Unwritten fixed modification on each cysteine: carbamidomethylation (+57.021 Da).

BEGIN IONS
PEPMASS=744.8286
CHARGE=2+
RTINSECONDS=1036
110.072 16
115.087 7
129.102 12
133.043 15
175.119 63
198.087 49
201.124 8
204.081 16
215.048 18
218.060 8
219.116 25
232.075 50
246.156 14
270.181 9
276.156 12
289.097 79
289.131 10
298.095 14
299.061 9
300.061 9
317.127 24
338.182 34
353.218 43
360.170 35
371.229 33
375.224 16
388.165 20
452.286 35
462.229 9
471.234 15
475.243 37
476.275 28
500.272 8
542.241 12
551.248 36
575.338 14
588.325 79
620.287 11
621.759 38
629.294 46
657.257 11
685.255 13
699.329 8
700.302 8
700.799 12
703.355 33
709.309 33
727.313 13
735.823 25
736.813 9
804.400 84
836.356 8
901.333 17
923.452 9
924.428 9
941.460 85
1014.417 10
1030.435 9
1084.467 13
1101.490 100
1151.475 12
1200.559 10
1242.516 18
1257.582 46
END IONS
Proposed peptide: ACGVCHTDLHYR
Chance of being right: 99%
Other contenders: nothing close
Monoisotopic mass: 1487.6398 Da
Bond coverage: 11 of 11
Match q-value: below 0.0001
Source protein: NAD/mycothiol-dependent formaldehyde dehydrogenase (MD-FALDH) (FRAAL2245, Q0RNJ4)
Organism: Frankia alni
Observed mass: 1487.643 Da
Residues the ladder does not order: none
Identified fragments:
- y8, 1101.490
- y7, 941.460
- y6, 804.400
- b3, 289.097
- y4, 588.325
- y1, 175.119
- b2, 232.075
- y10, 1257.582
- y10++, 629.294
- y3, 475.243
- y8++, 551.248
- a4, 360.170
- y2, 338.182
- y5, 703.355
- y11++, 709.309
- prec-H2O++, 735.823
- int CGV, 317.127
- b4, 388.165
- b8, 901.333
- imm(H), 110.072
- a2, 204.081
- y7++, 471.234
- imm(C(cam)), 133.043
- int CH, 298.095
- b6, 685.255
- y8-NH3, 1084.467
- y8-H2O++, 542.241
- y11-NH3++, 700.799
- b10, 1151.475
- a6, 657.257
- y10-H2O++, 620.287
- y9, 1200.559
- b9, 1014.417
- y7-NH3, 924.428
- y7-H2O++, 462.229
- y7-H2O, 923.452
- y11-H2O++, 700.302
- int CG, 218.060

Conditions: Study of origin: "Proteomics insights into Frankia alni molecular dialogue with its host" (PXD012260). Source organism: Frankia alni ACN14a. Sample details: strain: ACN14a. Peptides were generated by digestion with trypsin. These spectra were measured on Q Exactive.